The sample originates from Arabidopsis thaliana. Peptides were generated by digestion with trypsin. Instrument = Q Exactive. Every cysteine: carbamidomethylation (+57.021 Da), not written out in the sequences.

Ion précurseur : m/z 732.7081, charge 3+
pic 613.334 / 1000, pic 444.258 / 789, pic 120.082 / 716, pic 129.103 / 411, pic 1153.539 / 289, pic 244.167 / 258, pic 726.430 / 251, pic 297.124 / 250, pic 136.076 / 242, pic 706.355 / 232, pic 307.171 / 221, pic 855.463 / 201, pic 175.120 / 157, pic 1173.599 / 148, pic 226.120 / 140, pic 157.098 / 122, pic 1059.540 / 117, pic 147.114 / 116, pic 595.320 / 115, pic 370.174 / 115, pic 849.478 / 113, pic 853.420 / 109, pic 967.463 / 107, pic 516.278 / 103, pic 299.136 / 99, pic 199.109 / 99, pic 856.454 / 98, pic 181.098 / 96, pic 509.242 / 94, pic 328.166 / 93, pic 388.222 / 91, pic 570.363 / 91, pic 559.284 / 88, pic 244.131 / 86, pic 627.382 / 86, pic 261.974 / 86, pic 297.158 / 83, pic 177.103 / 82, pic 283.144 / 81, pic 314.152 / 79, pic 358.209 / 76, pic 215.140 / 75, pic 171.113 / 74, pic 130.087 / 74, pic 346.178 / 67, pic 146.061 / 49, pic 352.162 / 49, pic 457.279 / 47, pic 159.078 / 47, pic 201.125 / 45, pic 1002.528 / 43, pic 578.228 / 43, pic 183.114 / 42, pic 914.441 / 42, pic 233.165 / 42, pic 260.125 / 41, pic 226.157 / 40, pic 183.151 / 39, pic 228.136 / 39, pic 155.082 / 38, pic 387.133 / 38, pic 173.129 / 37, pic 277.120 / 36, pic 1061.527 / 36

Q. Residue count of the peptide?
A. The peptide has 22 residues.

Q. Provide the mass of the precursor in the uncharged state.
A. 2195.102 Da, found by subtracting 1.00728 from the m/z and multiplying the difference by 3.

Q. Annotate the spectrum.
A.
y1 +K	147.114
y2 +P	244.167
y4 +GS	388.222
y6 +GA	516.278
y7 +P	613.334
y7++	307.171
y9 +EL	855.463
y10 +F	1002.528
y12 +NG	1173.599
b2 +GV	157.098
b3 +S	244.131
y1-NH3	130.087
y2-H2O	226.157
y7-H2O	595.320
y21-NH3++	1061.527
b3-H2O	226.120
b4-H2O	297.158
a2	129.103
PG internal	155.082
SA internal	159.078
TP-CO internal	171.113
TP-H2O internal	181.098
TP internal	199.109
SAT internal	260.125
FE internal	277.120
PGAG internal	283.144
PTF-H2O internal	328.166
PTF internal	346.178
PGAGS internal	370.174
PTFY internal	509.242
immonium F	120.082
immonium Y	136.076

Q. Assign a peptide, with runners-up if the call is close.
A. GVSATPTFYVNGFELPGAGSPK - almost certain, 99%